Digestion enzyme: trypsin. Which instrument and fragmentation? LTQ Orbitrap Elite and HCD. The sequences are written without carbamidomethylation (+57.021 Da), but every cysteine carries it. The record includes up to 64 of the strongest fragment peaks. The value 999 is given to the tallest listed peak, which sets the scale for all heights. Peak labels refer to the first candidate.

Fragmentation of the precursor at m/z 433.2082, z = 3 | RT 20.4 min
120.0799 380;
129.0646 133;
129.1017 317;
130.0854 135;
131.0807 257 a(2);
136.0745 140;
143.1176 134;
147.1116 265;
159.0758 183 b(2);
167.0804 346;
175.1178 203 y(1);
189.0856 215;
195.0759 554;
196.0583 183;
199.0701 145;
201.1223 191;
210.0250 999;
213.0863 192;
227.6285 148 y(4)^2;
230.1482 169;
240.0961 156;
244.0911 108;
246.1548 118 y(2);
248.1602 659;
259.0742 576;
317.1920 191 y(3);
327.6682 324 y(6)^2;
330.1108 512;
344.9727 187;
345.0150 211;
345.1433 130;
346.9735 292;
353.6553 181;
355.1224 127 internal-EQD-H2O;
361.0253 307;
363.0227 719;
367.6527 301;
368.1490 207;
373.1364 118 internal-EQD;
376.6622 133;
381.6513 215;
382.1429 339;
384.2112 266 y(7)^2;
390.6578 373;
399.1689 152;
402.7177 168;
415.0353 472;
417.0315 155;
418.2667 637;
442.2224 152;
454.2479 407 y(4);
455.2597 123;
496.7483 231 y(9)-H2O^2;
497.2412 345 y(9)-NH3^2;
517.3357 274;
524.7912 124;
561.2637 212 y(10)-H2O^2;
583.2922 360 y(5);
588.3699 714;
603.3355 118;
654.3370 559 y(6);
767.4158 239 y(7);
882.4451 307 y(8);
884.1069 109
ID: ASEQDLAEHAAR
Match probability: 99%
PTMs: none
Mass error: -2.4 ppm
Intensity explained: 26%
Bonds covered: 9 of 11
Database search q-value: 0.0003
Precursor neutral mass: 1296.603 Da
Stretches of unproven order: A1-S2, E3-Q4